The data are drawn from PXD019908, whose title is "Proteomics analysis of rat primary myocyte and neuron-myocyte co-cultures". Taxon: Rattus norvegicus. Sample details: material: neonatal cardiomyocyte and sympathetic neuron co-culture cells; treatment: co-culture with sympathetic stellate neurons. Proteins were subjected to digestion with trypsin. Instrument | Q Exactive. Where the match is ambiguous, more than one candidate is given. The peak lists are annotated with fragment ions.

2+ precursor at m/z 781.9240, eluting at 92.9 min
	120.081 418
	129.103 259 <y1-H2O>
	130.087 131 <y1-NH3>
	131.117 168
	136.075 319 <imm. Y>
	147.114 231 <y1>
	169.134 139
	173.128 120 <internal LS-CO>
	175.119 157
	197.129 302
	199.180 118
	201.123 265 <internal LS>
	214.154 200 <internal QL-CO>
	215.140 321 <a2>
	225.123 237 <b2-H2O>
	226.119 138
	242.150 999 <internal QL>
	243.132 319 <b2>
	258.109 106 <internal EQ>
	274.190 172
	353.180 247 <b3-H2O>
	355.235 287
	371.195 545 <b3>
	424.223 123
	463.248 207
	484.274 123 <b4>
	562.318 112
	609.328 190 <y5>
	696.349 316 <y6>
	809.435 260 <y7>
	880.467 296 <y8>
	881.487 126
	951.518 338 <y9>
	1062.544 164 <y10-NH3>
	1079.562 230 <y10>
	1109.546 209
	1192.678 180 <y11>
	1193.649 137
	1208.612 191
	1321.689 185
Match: LEQLQAALSGYLEK
Confidence in the match: 99%
Modified residues: none
Error: -1.1 ppm
Share of listed intensity explained: 67%
Bonds covered: 9 of 13
Taxon: Rattus norvegicus
Measured neutral mass: 1561.833 Da
Order not shown by the fragments: L1-E2, G10-E13